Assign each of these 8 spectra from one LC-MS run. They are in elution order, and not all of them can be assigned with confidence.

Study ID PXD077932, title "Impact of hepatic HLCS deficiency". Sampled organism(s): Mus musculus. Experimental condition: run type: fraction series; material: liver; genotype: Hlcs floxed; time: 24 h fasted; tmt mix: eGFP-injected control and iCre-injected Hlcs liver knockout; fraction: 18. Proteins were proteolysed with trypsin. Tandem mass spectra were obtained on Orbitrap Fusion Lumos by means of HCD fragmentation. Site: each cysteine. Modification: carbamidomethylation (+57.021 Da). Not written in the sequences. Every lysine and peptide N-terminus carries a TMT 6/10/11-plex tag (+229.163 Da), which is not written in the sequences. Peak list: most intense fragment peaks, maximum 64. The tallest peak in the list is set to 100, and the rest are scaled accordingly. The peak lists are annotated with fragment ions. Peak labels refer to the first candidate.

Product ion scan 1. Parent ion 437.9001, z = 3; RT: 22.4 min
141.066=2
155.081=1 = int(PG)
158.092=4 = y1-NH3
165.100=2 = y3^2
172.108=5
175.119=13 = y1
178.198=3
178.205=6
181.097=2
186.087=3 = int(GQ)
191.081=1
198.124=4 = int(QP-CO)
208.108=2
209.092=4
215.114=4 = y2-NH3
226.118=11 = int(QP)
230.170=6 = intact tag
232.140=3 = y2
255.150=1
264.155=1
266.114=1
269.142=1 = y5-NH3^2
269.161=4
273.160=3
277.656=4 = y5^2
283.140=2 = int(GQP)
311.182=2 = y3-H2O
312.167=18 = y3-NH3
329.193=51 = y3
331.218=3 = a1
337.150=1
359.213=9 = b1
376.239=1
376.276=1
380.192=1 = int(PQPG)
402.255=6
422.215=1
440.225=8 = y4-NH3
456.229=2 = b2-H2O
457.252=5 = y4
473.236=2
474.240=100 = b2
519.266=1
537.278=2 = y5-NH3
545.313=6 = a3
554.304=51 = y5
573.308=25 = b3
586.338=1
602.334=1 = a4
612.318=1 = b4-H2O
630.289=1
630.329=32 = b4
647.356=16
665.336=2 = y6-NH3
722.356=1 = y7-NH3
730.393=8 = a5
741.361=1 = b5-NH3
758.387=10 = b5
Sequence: EDVGQPQPGR
Confidence in the match: 99%
Monoisotopic mass: 1310.6782 Da
Intensity explained: 86%
From protein: Transgelin-2 (Tagln2, Q9WVA4)
Observed mass: 1310.678 Da

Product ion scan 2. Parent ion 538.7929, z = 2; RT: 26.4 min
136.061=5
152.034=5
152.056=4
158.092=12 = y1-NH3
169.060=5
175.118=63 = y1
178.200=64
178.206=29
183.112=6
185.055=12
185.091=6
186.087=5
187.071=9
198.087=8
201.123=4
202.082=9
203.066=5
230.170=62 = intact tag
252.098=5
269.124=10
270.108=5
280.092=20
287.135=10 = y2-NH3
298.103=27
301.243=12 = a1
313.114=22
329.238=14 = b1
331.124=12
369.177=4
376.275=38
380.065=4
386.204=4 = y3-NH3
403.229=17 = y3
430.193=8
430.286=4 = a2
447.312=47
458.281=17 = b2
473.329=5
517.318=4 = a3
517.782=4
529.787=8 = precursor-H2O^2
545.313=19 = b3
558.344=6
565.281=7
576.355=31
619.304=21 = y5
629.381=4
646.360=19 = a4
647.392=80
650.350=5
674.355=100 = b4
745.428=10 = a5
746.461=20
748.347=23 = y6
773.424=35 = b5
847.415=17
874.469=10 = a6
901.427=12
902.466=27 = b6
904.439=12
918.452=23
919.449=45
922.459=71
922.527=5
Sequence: VESEVER
Confidence in the match: 99%
Monoisotopic mass: 1075.5712 Da
Intensity explained: 40%
Observed mass: 1075.571 Da

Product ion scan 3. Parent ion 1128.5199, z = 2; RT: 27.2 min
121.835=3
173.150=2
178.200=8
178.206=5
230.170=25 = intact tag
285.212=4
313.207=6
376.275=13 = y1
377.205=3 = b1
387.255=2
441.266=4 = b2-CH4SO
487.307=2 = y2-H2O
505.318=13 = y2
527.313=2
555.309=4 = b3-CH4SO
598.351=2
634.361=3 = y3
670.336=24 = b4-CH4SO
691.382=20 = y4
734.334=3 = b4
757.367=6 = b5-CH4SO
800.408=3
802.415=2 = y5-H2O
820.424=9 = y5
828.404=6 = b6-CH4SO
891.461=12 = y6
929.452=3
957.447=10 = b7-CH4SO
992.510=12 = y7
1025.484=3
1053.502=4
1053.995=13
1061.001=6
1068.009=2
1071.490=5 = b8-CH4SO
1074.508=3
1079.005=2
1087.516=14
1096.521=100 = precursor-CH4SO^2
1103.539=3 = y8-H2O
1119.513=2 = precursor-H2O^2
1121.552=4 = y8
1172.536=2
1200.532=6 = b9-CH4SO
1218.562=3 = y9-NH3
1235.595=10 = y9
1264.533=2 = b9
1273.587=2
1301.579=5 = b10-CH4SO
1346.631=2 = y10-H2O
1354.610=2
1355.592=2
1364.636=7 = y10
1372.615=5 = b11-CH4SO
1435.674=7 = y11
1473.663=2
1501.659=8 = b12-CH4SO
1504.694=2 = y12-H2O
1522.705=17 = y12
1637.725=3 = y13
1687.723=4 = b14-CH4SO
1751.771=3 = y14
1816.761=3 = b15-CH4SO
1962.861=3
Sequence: M[+15.9949]QNDSAENETAEGEEK
Confidence in the match: 99%
Monoisotopic mass: 2255.0265 Da
Intensity explained: 79%
From protein: Caldesmon 1 (Cald1, E9QA15)
Observed mass: 2255.025 Da

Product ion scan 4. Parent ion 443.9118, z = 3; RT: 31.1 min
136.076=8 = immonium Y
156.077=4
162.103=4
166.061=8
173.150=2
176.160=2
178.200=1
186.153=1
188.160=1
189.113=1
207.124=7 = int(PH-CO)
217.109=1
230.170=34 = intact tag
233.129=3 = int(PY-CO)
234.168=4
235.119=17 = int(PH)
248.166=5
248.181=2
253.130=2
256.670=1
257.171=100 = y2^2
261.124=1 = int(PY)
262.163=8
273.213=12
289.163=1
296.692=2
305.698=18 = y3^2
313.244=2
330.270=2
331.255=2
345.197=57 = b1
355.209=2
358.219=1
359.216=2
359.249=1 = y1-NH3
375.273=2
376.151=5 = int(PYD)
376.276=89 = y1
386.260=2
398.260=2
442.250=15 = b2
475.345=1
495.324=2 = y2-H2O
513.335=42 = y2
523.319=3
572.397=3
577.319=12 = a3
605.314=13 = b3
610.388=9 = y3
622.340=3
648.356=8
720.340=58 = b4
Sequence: DPYDPHK
Confidence in the match: 99%
Monoisotopic mass: 1328.7130 Da
Intensity explained: 84%
From protein: Interferon regulatory factor 3 (Irf3, P70671)
Observed mass: 1328.714 Da

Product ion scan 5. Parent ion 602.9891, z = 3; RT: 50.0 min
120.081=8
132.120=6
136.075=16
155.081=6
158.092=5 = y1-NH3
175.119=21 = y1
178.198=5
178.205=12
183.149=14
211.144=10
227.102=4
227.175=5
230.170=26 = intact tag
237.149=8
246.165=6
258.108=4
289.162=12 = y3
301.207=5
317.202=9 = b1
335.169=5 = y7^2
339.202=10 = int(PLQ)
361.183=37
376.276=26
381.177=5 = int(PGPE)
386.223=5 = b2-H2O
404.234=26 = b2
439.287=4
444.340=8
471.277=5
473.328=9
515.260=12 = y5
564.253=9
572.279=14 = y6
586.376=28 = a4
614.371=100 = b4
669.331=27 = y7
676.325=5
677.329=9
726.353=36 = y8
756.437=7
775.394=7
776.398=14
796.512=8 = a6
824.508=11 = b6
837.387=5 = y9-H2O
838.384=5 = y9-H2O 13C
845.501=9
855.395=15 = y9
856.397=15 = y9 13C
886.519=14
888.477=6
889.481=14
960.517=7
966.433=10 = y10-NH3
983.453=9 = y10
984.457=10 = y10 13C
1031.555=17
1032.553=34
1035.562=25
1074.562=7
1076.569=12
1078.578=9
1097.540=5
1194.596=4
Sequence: SSPLPLQEGPGPEGGR
Confidence in the match: 99%
Monoisotopic mass: 1805.9475 Da
Intensity explained: 51%
From protein: Coronin-7 (Coro7, Q9D2V7)
Observed mass: 1805.945 Da

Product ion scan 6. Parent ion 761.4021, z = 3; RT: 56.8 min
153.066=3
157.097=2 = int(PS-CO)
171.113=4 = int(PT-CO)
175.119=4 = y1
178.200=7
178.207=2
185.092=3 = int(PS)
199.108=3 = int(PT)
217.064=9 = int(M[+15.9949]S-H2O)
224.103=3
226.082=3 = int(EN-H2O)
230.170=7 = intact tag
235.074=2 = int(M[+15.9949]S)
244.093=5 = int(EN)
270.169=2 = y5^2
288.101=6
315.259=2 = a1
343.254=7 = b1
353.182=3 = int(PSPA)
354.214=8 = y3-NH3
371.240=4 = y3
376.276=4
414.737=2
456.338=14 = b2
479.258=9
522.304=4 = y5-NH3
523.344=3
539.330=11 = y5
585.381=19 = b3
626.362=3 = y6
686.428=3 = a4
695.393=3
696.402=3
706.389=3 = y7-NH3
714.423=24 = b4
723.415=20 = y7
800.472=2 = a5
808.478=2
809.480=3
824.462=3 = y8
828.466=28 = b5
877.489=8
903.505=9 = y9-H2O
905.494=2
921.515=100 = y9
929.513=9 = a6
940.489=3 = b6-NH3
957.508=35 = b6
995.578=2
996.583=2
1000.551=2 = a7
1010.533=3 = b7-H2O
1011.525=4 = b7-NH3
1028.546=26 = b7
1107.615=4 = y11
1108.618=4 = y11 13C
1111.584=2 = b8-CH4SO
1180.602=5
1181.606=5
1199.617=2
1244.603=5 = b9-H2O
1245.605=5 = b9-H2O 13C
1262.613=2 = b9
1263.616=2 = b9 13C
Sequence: LLEENEAM[+15.9949]SVPTPSPAPVR
Confidence in the match: 99%
Monoisotopic mass: 2281.1827 Da
Intensity explained: 84%
From protein: BAR/IMD domain-containing adapter protein 2-like 1 (Baiap2l1, Q9DBJ3)
Observed mass: 2281.184 Da

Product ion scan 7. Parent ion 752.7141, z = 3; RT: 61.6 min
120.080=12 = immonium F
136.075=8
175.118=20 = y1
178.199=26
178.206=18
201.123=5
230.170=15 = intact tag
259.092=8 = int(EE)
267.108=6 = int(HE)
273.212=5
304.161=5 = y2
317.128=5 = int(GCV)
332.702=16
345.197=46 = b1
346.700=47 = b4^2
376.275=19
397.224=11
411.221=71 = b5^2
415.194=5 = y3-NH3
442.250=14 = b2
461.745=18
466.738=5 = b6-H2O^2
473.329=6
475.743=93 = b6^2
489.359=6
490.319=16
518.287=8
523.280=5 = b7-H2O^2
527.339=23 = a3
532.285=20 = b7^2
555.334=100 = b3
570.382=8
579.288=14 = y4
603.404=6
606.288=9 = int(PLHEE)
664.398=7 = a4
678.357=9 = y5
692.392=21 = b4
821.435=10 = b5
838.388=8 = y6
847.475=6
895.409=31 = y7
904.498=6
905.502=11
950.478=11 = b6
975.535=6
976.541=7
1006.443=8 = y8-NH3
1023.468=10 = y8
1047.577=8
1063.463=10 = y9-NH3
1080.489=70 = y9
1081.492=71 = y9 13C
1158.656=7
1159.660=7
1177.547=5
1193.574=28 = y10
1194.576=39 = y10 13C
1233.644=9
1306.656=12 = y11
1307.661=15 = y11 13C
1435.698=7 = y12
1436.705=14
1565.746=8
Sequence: DPLHEELLGQGCVFQER
Confidence in the match: 99%
Monoisotopic mass: 2255.1208 Da
Intensity explained: 77%
From protein: Sarcosine dehydrogenase, mitochondrial (Sardh, Q99LB7)
Observed mass: 2255.120 Da

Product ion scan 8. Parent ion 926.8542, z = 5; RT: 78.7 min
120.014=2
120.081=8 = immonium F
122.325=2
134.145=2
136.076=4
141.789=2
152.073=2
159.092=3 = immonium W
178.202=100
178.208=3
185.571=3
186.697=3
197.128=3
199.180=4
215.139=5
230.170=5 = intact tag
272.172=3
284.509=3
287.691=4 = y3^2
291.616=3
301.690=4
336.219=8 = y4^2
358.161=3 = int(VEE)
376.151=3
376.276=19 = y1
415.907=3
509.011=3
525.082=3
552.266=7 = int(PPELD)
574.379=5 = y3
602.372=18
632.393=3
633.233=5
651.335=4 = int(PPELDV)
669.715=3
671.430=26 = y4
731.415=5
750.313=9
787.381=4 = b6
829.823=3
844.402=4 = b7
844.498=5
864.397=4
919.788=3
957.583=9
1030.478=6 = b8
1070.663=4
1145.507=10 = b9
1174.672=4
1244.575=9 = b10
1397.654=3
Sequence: GQEEGGGWDVEEDLELPPELDVPSGVSGSAEDGFFVPPTK
Confidence in the match: 60%
Observed mass: 4629.235 Da